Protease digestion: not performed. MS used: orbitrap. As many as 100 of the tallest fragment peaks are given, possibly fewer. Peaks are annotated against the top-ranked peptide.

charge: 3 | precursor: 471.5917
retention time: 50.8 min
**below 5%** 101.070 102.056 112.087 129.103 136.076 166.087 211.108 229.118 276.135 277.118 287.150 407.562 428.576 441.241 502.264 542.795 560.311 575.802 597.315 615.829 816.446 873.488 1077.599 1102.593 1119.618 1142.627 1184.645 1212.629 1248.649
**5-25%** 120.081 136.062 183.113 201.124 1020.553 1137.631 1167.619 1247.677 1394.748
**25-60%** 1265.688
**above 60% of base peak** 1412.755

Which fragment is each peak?
166.087: y1 +F, 597.315: y4 +FRQ, 441.241: y6 2+ +QR, 1184.645: y8 +FR, 428.576: y9 3+ +V, 229.118: b2 +EV, 816.446: b6, 1119.618: b8 +FR, 560.311: b8 2+, 1247.677: b9 +Q, 276.135: y2-H2O, 277.118: y2-NH3, 1020.553: y7-NH3, 1167.619: y8-NH3, 211.108: b2-H2O, 1102.593: b8-NH3, 615.829: b9-NH3 2+, 102.056: a1, 201.124: a2, 1412.755: p, 101.070: immonium Q, 112.087: immonium R-NH3, 120.081: immonium F

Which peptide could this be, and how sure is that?
EVFRQRFRQF [99%]